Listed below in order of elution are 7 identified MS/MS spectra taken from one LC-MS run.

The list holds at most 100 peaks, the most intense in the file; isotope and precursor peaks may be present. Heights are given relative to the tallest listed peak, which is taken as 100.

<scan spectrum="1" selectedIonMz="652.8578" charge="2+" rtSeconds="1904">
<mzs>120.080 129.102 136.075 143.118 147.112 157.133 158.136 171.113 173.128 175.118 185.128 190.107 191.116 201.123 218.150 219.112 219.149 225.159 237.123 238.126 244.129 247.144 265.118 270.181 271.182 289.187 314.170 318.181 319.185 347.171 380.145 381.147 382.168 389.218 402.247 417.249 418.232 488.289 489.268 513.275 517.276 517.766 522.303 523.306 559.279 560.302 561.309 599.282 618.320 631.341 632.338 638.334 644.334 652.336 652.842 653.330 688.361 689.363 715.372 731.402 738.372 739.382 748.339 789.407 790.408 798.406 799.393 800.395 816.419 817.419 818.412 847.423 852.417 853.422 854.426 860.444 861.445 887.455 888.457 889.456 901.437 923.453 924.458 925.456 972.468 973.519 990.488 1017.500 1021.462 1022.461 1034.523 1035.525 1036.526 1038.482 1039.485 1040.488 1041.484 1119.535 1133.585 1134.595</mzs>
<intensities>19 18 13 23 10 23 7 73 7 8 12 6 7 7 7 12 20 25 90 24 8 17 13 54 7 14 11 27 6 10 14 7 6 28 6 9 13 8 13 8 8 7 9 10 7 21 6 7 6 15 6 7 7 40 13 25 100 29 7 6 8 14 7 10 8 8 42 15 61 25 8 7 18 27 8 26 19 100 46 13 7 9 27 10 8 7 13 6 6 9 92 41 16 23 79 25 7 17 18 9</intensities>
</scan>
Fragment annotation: 147.11 (y1 +K) | 218.15 (y2 +A) | 289.19 (y3 +A) | 418.23 (y4 +E) | 489.27 (y5 +A) | 560.30 (y6 +A) | 631.34 (y7 +A) | 688.36 (y8 +G) | 816.42 (y9 +Q) | 887.46 (y10 +A) | 1034.52 (y11 +F) | 517.77 (y11++) | 1133.59 (y12 +V) | 171.11 (b2 +VA) | 270.18 (b3 +V) | 417.25 (b4 +F) | 488.29 (b5 +A) | 129.10 (y1-H2O) | 201.12 (y2-NH3) | 799.39 (y9-NH3) | 1017.50 (y11-NH3) | 798.41 (b9-NH3) | 143.12 (a2) | 191.12 (internal-FA-CO) | 219.11 (internal-FA) | 219.15 (internal-VF-CO) | 247.14 (internal-VF) | 318.18 (internal-AVF) | 347.17 (internal-FAQ) | 389.22 (internal-AVFA) | 120.08 (imm(F)) | 271.18 (b3 iso1) | 319.19 (internal-AVF iso1) | 561.31 (y6 iso1) | 689.36 (y8 iso1) | 800.40 (y9-NH3 iso1) | 817.42 (y9 iso1) | 888.46 (y10 iso1) | 889.46 (y10 iso2) | 1035.53 (y11 iso1) | 1036.53 (y11 iso2) | 1134.60 (y12 iso1)
Proposed sequence: VAVFAQGAAAEAAK selected as M+1
Confidence: 99%
PTMs: none

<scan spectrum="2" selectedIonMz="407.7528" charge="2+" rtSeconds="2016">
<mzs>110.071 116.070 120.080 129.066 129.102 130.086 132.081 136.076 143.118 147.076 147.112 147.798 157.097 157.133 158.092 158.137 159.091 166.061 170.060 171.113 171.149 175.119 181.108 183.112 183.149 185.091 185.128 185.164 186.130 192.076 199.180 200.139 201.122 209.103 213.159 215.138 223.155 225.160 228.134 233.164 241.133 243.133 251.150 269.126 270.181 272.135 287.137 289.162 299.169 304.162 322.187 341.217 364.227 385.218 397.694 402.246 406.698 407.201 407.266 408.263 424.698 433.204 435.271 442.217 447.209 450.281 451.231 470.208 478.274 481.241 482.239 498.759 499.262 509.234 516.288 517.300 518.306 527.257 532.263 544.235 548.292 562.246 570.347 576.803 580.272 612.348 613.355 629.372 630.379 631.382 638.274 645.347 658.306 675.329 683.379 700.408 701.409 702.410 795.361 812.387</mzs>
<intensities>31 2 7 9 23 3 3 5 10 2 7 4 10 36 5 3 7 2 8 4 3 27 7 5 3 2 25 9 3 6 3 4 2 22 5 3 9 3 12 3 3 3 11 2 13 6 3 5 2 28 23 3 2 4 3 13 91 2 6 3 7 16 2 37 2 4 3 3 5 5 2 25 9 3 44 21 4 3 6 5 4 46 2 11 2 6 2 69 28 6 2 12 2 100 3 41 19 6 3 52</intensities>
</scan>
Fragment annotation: 175.12 (y1 +R) | 289.16 (y2 +N) | 402.25 (y3 +L) | 516.29 (y4 +N) | 629.37 (y5 +L) | 700.41 (y6 +A) | 185.13 (b2 +LA) | 158.09 (y1-NH3) | 272.14 (y2-NH3) | 385.22 (y3-NH3) | 612.35 (y5-NH3) | 683.38 (y6-NH3) | 157.13 (a2) | 299.17 (internal-ALN) | 341.22 (internal-LNL) | 158.14 (a2 iso1) | 186.13 (b2 iso1) | 613.36 (y5-NH3 iso1) | 630.38 (y5 iso1) | 631.38 (y5 iso2) | 701.41 (y6 iso1) | 702.41 (y6 iso2)
Proposed sequence: LALNLNR selected as M+1
Confidence: 99%
PTMs: none

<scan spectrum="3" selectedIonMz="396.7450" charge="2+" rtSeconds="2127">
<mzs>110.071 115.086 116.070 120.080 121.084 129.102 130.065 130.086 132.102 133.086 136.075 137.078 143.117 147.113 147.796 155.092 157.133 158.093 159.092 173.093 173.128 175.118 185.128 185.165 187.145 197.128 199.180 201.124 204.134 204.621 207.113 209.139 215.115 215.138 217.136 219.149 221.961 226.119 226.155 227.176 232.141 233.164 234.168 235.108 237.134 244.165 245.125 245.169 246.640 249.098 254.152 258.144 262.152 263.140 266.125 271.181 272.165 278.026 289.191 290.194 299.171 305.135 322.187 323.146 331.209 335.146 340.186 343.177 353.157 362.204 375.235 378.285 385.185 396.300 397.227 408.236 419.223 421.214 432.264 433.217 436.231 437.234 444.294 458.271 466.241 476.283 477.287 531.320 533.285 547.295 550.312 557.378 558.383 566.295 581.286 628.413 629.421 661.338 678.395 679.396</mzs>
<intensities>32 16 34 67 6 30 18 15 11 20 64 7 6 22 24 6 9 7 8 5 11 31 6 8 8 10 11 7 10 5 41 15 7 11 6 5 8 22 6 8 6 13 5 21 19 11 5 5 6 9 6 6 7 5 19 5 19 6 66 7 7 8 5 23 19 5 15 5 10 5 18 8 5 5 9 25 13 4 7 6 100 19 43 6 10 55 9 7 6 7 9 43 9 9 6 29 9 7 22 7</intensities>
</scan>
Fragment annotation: 175.12 (y1 +R) | 232.14 (y2 +G) | 331.21 (y3 +V) | 444.29 (y4 +L) | 557.38 (y5 +I) | 628.41 (y6 +A) | 235.11 (b2 +YA) | 158.09 (y1-NH3) | 215.12 (y2-NH3) | 207.11 (a2) | 136.08 (imm(Y)) | 137.08 (imm(Y) iso1) | 558.38 (y5 iso1) | 629.42 (y6 iso1)
Proposed sequence: YAILVGR selected as M+1
Confidence: 99%
PTMs: none

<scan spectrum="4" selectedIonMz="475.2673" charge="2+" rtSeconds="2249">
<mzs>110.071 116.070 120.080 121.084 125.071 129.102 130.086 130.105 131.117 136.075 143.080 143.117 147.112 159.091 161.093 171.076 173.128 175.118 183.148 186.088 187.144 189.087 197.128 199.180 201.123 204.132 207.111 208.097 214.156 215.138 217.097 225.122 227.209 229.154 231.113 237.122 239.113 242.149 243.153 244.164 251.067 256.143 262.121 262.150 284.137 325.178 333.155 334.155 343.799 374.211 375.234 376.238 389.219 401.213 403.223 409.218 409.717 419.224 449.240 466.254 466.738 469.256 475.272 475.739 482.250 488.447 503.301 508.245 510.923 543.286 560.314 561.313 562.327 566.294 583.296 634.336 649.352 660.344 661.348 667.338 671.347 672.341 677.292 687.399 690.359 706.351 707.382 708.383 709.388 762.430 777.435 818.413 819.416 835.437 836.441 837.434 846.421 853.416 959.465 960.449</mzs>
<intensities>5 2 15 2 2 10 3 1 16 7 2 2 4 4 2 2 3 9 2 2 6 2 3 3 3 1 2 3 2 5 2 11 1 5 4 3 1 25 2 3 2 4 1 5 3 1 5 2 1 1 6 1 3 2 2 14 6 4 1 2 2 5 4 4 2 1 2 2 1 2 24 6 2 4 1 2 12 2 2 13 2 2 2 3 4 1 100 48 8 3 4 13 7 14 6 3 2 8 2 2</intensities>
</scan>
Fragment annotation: 175.12 (y1 +R) | 262.15 (y2 +S) | 375.23 (y3 +L) | 560.31 (y5 +GQ) | 707.38 (y6 +F) | 835.44 (y7 +Q) | 242.15 (b2 +IQ) | 389.22 (b3 +F) | 543.29 (y5-NH3) | 690.36 (y6-NH3) | 818.41 (y7-NH3) | 409.22 (y7-H2O++) | 225.12 (b2-NH3) | 214.16 (a2) | 466.25 (precursor-NH3++) | 173.13 (internal-LS-CO) | 186.09 (internal-GQ) | 201.12 (internal-LS) | 333.16 (internal-QFG) | 120.08 (imm(F)) | 121.08 (imm(F) iso1) | 243.15 (b2 iso1) | 334.16 (internal-QFG iso1) | 376.24 (y3 iso1) | 409.72 (y7-H2O++ iso1) | 561.31 (y5 iso1) | 708.38 (y6 iso1) | 709.39 (y6 iso2) | 819.42 (y7-NH3 iso1) | 836.44 (y7 iso1)
Proposed sequence: IQFGQLSR selected as M+1
Confidence: 99%
PTMs: none

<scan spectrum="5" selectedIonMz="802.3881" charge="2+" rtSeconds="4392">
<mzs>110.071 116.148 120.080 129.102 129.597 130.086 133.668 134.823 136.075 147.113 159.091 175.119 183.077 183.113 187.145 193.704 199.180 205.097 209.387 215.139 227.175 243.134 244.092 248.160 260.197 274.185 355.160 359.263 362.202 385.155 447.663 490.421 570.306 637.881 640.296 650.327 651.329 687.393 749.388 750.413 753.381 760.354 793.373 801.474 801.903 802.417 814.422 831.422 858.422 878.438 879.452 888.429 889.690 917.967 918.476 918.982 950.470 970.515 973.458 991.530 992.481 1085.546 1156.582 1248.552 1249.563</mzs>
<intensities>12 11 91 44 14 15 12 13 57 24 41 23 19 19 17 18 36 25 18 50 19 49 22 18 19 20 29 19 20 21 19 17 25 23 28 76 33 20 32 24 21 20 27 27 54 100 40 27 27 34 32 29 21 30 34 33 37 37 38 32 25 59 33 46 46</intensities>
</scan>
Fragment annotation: 147.11 (y1 +K) | 248.16 (y2 +T) | 362.20 (y3 +N) | 640.30 (y5 +YN[+0.9840]) | 753.38 (y6 +L) | 973.46 (y8 +GY) | 1248.55 (y11 +SGM) | 243.13 (b2 +EL) | 129.10 (y1-H2O) | 130.09 (y1-NH3) | 215.14 (a2) | 793.37 (precursor-H2O++) | 136.08 (imm(Y)) | 1249.56 (y11 iso1)
Proposed sequence: ELLSGMGYLYN[+0.9840]NTK
Confidence: 90%
Close rivals: ELLSGMGYLYNN[+0.9840]TK (5%)
These differ only in where the modification sits.
PTMs: deamidation on N11

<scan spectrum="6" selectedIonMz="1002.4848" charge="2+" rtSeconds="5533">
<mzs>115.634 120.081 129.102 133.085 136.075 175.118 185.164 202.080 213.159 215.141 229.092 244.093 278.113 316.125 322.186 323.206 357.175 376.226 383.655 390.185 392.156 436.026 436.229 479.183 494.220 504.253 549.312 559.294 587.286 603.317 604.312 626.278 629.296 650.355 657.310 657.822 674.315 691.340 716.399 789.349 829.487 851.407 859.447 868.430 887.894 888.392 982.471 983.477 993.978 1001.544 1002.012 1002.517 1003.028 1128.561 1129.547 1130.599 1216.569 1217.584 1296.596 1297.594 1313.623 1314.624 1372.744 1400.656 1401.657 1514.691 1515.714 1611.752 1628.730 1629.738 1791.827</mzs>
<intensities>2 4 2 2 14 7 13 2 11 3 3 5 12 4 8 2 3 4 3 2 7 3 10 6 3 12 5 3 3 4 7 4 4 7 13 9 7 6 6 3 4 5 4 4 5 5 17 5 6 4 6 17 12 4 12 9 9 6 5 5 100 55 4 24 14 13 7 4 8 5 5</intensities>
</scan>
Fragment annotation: 175.12 (y1 +R) | 322.19 (y2 +F) | 436.23 (y3 +N) | 549.31 (y4 +L) | 650.36 (y5 +T) | 868.43 (y6 +W[+31.9898]) | 982.47 (y7 +N) | 1129.55 (y8 +F) | 1216.57 (y9 +S) | 1313.62 (y10 +P) | 657.31 (y10++) | 1400.66 (y11 +S) | 1514.69 (y12 +N) | 1628.73 (y13 +N) | 213.16 (b2 +LV) | 376.23 (b3 +Y) | 604.31 (b5 +NN) | 691.34 (b6 +S) | 851.41 (y6-NH3) | 1296.60 (y10-NH3) | 887.89 (y14-NH3++) | 587.29 (b5-NH3) | 674.32 (b6-NH3) | 185.16 (a2) | 993.98 (precursor-NH3++) | 202.08 (internal-NS) | 229.09 (internal-NN) | 278.11 (internal-YN) | 316.13 (internal-NNS) | 392.16 (internal-YNN) | 120.08 (imm(F)) | 136.08 (imm(Y)) | 888.39 (y14-NH3++ iso1) | 983.48 (y7 iso1) | 1297.59 (y10-NH3 iso1) | 1314.62 (y10 iso1) | 1401.66 (y11 iso1) | 1629.74 (y13 iso1)
Proposed sequence: LVYNNSPSFNW[+31.9898]TLNFR
Confidence: 90%
PTMs: dioxidation on W11

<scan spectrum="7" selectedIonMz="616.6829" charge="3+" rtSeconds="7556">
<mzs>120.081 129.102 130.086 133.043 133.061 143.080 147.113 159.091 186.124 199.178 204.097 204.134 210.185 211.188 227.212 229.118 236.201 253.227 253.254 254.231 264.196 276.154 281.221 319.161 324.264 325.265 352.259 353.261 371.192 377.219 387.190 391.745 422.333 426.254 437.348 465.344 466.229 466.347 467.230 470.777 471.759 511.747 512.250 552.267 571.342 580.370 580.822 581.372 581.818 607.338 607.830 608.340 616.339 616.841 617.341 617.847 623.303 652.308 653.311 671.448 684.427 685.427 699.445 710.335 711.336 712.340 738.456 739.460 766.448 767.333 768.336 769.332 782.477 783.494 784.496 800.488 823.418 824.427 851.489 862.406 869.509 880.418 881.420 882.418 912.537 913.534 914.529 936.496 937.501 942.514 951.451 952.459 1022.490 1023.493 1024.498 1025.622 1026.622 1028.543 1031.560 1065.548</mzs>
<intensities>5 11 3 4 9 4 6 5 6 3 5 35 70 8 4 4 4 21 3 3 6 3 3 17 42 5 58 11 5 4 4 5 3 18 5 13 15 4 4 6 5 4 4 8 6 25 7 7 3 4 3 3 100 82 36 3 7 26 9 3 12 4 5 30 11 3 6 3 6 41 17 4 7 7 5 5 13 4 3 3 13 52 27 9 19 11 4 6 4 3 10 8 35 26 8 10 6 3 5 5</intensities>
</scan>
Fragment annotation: 147.11 (y1 +K) | 276.15 (y2 +E) | 552.27 (y4 +FE) | 623.30 (y5 +A) | 710.34 (y6 +S) | 823.42 (y7 +I) | 936.50 (y8 +L) | 1065.55 (y9 +E) | 571.34 (b5) | 684.43 (b6 +L) | 783.49 (b7 +V) | 912.54 (b8 +E) | 1025.62 (b9 +L) | 129.10 (y1-H2O) | 130.09 (y1-NH3) | 387.19 (y3-H2O) | 120.08 (imm(F)) | 685.43 (b6 iso1) | 711.34 (y6 iso1) | 712.34 (y6 iso2) | 784.50 (b7 iso1) | 824.43 (y7 iso1) | 913.53 (b8 iso1) | 914.53 (b8 iso2) | 937.50 (y8 iso1) | 1026.62 (b9 iso1)
Proposed sequence: KTVLELVELISAFEEK
Confidence: 99%
PTMs: none

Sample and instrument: The protein sample was treated with trypsin for digestion. Mass spectrometer LTQ Orbitrap, fragmentation HCD.